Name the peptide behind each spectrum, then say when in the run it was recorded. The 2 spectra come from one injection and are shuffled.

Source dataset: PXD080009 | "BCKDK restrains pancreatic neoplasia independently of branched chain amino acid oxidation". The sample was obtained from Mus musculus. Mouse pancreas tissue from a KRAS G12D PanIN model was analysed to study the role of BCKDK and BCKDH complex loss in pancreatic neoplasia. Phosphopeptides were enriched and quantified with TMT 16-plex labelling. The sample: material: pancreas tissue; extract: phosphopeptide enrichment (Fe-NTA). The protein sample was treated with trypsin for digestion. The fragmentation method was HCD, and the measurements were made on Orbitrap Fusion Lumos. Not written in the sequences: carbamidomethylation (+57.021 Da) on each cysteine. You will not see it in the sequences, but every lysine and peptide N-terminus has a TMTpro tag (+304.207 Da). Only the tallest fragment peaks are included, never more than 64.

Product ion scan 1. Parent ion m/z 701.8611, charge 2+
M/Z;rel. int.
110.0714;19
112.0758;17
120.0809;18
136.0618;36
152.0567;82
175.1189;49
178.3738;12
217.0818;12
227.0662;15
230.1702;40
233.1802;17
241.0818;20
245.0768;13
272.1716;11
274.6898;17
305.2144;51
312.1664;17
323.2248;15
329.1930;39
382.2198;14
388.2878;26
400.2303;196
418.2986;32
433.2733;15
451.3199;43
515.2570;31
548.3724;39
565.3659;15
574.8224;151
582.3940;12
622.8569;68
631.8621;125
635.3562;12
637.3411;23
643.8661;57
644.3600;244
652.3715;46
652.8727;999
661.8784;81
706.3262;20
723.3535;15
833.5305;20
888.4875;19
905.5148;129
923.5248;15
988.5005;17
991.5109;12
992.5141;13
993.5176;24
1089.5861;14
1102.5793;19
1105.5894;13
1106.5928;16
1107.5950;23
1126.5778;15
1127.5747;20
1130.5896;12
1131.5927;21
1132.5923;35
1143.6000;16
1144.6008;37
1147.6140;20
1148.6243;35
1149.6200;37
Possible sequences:
1) LFS[+79.9663]RDAPGR 0.99
Peak assignments: {"652.87": "precursor-H3PO4(2+)", "400.23": "y(4)", "905.51": "b(5)-H3PO4", "305.21": "cleaved tag", "175.12": "y(1)", "329.19": "y(3)", "418.30": "b(1)", "515.26": "y(5)", "120.08": "Imm-F", "312.17": "y(3)-NH3", "565.37": "b(2)", "382.22": "y(4)-H2O"}
tR = 72.1 min

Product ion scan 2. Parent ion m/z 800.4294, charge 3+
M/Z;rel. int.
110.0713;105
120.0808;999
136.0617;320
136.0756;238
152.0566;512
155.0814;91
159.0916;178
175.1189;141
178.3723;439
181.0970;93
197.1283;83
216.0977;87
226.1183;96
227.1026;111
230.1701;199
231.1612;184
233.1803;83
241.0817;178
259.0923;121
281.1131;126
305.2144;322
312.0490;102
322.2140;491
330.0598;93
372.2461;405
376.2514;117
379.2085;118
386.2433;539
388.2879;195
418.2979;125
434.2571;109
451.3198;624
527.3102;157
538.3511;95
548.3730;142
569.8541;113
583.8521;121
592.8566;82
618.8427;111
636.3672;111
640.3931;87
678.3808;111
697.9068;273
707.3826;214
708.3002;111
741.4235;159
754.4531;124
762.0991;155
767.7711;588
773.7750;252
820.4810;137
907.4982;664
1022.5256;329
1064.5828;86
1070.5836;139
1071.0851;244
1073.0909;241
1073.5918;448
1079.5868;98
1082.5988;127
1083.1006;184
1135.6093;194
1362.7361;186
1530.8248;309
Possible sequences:
1) RLS[+79.9663]QPAGGLLDSITNIFGR 0.99
Peak assignments: {"120.08": "Imm-F", "907.50": "y(8)", "767.77": "precursor-H3PO4(3+)", "386.24": "b(4)-H3PO4(2+)", "322.21": "b(3)-H3PO4(2+)", "1022.53": "y(9)", "305.21": "cleaved tag", "1530.82": "y(15)", "697.91": "b(11)-H3PO4(2+)", "707.38": "y(6)", "1135.61": "y(10)", "1362.74": "y(13)", "231.16": "b(1)(2+)", "741.42": "b(12)-H3PO4(2+)", "527.31": "b(8)-H3PO4(2+)", "175.12": "y(1)", "583.85": "b(9)-H3PO4(2+)", "379.21": "y(3)", "226.12": "int(QP)", "216.10": "int(TN)", "640.39": "b(10)-H3PO4(2+)"}
tR = 176.1 min